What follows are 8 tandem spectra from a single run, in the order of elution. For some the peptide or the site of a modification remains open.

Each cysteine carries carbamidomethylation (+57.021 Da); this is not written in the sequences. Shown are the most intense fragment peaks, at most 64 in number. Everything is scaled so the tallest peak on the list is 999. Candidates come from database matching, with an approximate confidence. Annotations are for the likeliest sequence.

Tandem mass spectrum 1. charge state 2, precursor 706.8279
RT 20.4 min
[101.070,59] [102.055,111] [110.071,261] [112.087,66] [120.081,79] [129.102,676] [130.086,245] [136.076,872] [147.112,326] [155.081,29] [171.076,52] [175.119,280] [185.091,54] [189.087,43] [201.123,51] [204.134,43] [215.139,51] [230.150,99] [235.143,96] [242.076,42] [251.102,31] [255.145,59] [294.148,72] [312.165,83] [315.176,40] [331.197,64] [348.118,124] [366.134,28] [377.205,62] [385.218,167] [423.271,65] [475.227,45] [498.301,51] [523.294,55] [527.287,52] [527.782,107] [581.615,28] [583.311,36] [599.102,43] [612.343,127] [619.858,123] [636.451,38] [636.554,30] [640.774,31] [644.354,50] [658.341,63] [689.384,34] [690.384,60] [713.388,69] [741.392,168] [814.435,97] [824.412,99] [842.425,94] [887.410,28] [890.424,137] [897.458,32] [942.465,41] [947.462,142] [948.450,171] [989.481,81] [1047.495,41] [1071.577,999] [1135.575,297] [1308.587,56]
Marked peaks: none
Possible peptides: not identified

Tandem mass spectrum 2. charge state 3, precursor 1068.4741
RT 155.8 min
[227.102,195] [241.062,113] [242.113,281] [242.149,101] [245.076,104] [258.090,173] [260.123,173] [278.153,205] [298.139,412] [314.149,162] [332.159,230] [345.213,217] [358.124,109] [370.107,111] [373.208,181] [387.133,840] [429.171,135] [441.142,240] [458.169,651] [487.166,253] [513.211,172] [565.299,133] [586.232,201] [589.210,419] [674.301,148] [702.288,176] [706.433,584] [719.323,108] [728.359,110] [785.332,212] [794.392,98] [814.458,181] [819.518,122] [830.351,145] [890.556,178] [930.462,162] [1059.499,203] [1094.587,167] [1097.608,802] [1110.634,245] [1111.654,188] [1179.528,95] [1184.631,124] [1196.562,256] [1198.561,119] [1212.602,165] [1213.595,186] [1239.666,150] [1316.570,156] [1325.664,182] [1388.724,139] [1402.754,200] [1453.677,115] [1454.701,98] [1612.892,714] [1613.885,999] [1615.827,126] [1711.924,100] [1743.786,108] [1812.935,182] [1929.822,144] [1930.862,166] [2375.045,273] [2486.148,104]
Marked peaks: none
Possible peptides: no peptide assigned

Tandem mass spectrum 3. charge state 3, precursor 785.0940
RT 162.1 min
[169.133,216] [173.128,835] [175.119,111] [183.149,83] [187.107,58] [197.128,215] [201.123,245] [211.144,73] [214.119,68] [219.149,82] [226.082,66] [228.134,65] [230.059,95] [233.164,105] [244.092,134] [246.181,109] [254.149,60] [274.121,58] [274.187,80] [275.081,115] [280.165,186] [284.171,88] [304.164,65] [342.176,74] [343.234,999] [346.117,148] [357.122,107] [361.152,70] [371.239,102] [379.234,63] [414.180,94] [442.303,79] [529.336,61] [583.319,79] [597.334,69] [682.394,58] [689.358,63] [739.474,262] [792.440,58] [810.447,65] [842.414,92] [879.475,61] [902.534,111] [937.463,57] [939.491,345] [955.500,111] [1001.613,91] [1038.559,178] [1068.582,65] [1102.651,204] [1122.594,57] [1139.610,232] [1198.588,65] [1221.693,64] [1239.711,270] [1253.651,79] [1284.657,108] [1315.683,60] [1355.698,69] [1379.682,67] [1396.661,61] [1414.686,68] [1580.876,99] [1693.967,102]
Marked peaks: none
Possible peptides: none found

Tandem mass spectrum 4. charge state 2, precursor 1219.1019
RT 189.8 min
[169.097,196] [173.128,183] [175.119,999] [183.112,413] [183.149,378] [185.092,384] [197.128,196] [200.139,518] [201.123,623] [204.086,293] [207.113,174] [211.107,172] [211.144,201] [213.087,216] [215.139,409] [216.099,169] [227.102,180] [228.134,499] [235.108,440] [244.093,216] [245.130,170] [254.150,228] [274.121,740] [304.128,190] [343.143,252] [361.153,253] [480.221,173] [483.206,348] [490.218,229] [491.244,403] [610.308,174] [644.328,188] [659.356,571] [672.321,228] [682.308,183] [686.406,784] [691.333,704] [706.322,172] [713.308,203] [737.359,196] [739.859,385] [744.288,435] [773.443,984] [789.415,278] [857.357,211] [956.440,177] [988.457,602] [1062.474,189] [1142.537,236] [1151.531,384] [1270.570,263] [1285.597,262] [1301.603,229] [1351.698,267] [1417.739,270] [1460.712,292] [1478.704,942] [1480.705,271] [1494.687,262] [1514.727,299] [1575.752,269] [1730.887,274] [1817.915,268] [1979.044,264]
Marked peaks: none
Possible peptides: unknown

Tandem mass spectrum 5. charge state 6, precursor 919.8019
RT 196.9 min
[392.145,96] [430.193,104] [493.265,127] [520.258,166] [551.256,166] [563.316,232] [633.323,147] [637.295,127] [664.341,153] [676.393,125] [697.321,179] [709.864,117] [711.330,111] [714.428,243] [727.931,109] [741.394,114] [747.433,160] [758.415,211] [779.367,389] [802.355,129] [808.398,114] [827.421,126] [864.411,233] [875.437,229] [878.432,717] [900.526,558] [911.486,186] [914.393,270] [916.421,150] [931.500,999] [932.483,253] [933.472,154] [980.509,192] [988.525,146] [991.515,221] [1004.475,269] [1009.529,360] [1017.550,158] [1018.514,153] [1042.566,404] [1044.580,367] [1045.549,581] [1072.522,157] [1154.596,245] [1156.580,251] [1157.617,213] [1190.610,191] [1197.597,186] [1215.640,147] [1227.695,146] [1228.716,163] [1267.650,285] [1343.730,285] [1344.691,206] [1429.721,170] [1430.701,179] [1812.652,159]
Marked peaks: none
Possible peptides: no reliable match

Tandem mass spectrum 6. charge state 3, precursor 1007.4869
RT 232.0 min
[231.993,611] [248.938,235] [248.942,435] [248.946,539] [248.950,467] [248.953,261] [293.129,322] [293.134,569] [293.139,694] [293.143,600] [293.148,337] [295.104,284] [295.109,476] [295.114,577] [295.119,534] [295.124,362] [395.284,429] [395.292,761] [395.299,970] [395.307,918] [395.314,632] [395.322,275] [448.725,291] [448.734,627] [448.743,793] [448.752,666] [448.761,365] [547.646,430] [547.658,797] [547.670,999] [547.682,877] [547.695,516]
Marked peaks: none
Possible peptides: unknown

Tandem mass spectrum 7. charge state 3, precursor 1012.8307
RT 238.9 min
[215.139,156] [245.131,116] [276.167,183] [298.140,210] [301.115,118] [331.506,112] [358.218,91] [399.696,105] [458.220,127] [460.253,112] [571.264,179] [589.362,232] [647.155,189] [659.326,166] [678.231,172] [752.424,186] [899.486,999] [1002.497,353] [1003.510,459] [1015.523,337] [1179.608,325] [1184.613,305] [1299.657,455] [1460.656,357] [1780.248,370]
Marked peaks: none
Possible peptides: no peptide assigned

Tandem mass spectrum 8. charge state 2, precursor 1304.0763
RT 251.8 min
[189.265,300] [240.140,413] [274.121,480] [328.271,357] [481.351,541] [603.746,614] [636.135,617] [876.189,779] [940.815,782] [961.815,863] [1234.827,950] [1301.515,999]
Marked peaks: none
Possible peptides: none found

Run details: The sample is from Schistosoma mansoni. Experimental condition: material: male posterior third (back end); time: adult, 45 days after mouse infection; sex: male. Digested with trypsin.